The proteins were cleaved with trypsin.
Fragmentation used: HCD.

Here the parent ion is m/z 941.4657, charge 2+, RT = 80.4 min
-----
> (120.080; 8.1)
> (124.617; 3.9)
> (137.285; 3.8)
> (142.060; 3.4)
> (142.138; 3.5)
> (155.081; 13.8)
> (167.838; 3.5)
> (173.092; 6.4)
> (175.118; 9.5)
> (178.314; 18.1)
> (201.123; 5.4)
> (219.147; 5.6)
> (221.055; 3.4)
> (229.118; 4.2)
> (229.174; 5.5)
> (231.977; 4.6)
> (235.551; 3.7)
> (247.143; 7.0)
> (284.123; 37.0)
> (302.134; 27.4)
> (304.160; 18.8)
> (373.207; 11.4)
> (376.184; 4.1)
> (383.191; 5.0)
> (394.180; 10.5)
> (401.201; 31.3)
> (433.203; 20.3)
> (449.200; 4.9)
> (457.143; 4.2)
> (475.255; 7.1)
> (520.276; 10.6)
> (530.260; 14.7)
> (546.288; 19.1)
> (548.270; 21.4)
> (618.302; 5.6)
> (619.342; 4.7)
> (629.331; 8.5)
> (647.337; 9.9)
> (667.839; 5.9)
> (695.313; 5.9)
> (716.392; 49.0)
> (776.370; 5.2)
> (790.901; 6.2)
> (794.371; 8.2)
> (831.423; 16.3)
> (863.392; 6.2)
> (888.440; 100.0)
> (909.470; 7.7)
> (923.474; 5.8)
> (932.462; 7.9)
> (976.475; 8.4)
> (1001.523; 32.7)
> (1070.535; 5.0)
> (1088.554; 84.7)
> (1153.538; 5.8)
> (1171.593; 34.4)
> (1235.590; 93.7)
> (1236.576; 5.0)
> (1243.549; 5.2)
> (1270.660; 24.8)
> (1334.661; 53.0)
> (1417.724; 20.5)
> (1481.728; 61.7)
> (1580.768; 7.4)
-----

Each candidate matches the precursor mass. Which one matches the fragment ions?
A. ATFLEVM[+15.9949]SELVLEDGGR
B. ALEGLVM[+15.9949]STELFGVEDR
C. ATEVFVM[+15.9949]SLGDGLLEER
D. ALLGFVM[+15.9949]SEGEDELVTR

C

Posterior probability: 0.99
Peak assignments: 888.440 is y8; 1235.590 is y11; 1088.554 is y10; 1481.728 is y13; 1334.661 is y12; 716.392 is y6; 284.123 is b3-H2O; 1171.593 is y11-CH4SO; 1001.523 is y9; 401.201 is b4; 302.134 is b3; 1270.660 is y12-CH4SO; 548.270 is b5; 1417.724 is y13-CH4SO; 433.203 is y3; 546.288 is y4; 304.160 is y2; 831.423 is y7; 530.260 is b5-H2O; 155.081 is b2-H2O; 373.207 is a4; 520.276 is a5; 394.180 is internal FVM[+15.9949]; 647.337 is b6; 175.118 is y1; 629.331 is b6-H2O; 976.475 is b9-H2O; 794.371 is b7; 120.080 is Imm-F; 932.462 is precursor-H2O^2; 909.470 is precursor-CH4SO^2; 475.255 is internal EVFV; 247.143 is internal VF; 173.092 is b2; 863.392 is b8-H2O; 790.901 is y14^2; 667.839 is y12^2; 219.147 is internal VF-CO; 618.302 is y11^2; 201.123 is internal SL; 776.370 is b7-H2O; 383.191 is b4-H2O; 1070.535 is y10-H2O; 619.342 is a6; 229.118 is internal EV; 376.184 is internal EVF